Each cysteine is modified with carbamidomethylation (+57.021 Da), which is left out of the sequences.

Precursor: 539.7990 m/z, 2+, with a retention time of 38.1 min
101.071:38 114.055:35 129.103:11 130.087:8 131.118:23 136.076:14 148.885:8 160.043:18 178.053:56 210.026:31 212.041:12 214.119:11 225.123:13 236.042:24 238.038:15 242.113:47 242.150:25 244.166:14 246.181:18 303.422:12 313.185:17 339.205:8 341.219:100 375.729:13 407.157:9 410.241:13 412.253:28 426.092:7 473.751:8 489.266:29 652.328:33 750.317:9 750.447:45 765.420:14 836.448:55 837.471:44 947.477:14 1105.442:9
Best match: [+42.0106]-AQSPAAVAPPK (almost certain, 99%)
Molecular formula: C48H79N13O15; Calculated monoisotopic mass: 1077.5819 Da; Bond coverage: 6 of 10; Precursor neutral mass: 1077.583 Da
Peaks accounted for: 101.07 = Q immonium | 114.06 = b1 | 129.10 = y1-H2O | 130.09 = y1-NH3 | 214.12 = a2 | 242.11 = b2 | 244.17 = y2 | 339.21 = internal-PAAV | 341.22 = y3 | 375.73 = y8²⁺ | 410.24 = y9-H2O²⁺ | 412.25 = y4 | 750.45 = y8
Probably mixed in: IQALYGGEVK (2+, m/z 539.30): 242.15 = b2 | 246.18 = y2 | 313.19 = b3 | 489.27 = y5 | 652.33 = y6 | 836.45 = y8

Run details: Peptides were generated by digestion with trypsin. Data were collected with HCD fragmentation on Q Exactive.